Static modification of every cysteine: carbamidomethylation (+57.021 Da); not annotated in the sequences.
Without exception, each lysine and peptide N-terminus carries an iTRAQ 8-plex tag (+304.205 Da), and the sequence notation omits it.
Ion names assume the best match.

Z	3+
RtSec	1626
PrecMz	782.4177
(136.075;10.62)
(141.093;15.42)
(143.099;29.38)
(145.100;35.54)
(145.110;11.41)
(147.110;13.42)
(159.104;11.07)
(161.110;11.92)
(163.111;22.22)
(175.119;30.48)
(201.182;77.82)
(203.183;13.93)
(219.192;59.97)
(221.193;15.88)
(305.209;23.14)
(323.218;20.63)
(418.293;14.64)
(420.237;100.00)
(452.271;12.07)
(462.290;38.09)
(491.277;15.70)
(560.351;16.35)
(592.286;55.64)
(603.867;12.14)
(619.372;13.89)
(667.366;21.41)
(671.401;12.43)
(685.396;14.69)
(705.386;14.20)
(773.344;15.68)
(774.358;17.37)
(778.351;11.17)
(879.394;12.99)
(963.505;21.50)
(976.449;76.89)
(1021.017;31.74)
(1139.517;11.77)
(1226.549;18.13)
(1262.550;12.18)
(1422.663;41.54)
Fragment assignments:
- y_1 +R, 175.12
- y_5, 592.29
- y_7 +AD, 778.35
- y_8 +T, 879.39
- y_9 +P, 976.45
- y_10 +Y, 1139.52
- y_11 +S, 1226.55
- y_13 +PV, 1422.66
- y_15²⁺ +AK, 963.51
- b_1 +N(+0.98), 420.24
- b_2 +A, 491.28
- b_3²⁺ +K, 462.29
- b_5²⁺ +PV, 560.35
- b_6²⁺ +S, 603.87
- b_7²⁺ +Y, 685.40
- immonium Y, 136.08
- intact tag, 305.21
Plausible peptides:
  N(+0.98)AKPVSYPTADTCGVR - 99%
Calculated mass: 2344.2307 Da
Error: +0.3 ppm
Matched intensity: 50%
Bond coverage: 10 of 15
From protein: Masquerade-like protein (C7M84_000416, A0A3R7N9H7)
Taxon: Penaeus vannamei
Stretches of unproven order: P4-V5, A10-D11, T12-V15

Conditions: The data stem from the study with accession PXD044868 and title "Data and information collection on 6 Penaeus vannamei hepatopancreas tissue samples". The sample originates from Penaeus vannamei. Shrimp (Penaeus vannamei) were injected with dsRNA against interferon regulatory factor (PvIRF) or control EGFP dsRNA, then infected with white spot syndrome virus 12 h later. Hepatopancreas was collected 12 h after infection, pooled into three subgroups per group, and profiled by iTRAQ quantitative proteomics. Conditions of this sample: material: hepatopancreas; treatment: white spot syndrome virus infection; time: 12 h post infection. Cleavage enzyme: trypsin. Spectra were acquired on Q Exactive HF.